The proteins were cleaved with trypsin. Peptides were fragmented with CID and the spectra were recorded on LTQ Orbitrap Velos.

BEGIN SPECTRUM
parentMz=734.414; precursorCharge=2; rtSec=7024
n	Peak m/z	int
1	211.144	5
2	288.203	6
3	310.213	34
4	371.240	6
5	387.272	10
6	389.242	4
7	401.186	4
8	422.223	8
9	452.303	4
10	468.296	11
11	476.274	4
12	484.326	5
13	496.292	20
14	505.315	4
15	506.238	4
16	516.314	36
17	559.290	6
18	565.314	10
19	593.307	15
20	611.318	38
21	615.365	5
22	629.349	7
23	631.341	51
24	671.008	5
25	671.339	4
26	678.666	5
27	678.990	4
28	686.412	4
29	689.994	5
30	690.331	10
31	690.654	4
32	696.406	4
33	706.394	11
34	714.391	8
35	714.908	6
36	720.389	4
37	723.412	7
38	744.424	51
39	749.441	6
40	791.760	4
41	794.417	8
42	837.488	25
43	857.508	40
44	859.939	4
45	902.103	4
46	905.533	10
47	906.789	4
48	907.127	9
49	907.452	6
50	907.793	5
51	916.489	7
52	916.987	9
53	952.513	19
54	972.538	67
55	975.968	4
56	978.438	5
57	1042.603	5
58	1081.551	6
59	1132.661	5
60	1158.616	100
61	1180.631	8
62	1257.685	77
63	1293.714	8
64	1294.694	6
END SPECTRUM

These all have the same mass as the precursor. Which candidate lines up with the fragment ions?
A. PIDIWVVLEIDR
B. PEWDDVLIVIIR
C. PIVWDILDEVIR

C

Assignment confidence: almost certain, 99%
Fragment ions:
1158.616  y9
1257.685  y10
972.538  y8
744.424  y6
631.341  y5
857.508  y7
611.318  b5
516.314  y4
310.213  b3
837.488  b7
496.292  b4
952.513  b8
593.307  b5-H2O
468.296  a4
706.394  b6-H2O
387.272  y3
1180.631  b10
1293.714  b11
629.349  y10(2+)
288.203  y2
1081.551  b9
211.144  b2